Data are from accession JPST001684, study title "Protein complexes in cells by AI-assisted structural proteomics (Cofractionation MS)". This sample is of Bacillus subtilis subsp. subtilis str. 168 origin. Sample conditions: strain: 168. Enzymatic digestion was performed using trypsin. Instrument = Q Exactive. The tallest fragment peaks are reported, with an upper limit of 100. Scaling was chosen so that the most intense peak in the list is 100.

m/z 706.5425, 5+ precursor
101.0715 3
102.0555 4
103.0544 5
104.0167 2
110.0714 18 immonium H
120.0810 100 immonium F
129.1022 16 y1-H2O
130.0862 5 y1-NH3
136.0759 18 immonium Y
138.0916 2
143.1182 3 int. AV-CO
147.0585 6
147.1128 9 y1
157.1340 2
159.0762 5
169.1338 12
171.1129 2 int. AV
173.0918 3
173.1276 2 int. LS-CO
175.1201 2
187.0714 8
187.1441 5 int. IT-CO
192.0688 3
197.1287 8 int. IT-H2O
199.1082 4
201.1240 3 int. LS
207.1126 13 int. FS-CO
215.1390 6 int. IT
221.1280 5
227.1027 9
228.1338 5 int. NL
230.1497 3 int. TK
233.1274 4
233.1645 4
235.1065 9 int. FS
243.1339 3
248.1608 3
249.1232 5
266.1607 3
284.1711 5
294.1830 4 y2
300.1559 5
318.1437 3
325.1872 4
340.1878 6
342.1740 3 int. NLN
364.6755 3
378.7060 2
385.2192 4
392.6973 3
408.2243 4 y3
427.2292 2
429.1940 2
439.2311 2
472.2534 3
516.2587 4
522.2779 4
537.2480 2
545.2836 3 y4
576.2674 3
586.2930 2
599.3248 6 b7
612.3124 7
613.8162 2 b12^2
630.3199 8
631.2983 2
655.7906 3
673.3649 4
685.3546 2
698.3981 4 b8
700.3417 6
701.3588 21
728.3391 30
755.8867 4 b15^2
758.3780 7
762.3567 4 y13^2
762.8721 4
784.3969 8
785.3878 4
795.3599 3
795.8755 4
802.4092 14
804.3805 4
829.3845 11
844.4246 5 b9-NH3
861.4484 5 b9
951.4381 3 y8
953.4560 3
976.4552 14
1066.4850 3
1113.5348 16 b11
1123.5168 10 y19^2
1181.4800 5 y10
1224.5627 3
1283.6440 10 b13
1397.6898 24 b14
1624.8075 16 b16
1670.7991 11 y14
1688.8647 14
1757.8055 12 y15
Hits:
#1 RLSGGGAVYHDLGNLNFSFITKDDGDSFHNFK	firm
Molecular formula: C158H230N44O49
Error: -2.7 ppm
Intensity explained: 53%
Backbone bonds with an ion: 18 of 31
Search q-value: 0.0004
Protein: Lipoate-protein ligase LplJ (lplJ, O07608)
Residues: 69-100
Species: Bacillus subtilis
Observed mass: 3527.676 Da